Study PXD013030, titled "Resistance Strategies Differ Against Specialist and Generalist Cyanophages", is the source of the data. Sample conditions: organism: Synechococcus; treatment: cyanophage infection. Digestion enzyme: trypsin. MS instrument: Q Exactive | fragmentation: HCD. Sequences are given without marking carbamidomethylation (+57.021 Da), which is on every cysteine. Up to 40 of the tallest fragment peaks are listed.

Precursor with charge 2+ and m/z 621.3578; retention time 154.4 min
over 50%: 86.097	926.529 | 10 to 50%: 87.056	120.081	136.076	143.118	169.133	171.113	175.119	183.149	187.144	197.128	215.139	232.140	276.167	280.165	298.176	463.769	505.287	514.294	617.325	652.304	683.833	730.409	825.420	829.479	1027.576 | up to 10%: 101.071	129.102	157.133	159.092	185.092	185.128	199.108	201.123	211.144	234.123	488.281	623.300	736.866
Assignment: ITTPVIEALER
ID confidence: 99%
Formula: C55H96N14O18; Calculated mass: 1240.7027 Da; Bond coverage: 7 of 10; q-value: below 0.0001; Observed mass: 1240.701 Da; Order not shown by the fragments: I1-T2, A8-E10
Peak annotations:
| m/z | ion |
|---|---|
| 86.097 | immonium L/I |
| 157.133 | internal AL-CO |
| 171.113 | internal TP-CO |
| 175.119 | y1 |
| 185.128 | internal AL |
| 187.144 | a2 |
| 197.128 | b2-H2O |
| 199.108 | internal TP |
| 215.139 | b2 |
| 298.176 | b3-H2O |
| 463.769 | y8++ |
| 488.281 | y4 |
| 505.287 | y9-H2O++ |
| 514.294 | y9++ |
| 617.325 | y5 |
| 730.409 | y6 |
| 829.479 | y7 |
| 926.529 | y8 |
| 1027.576 | y9 |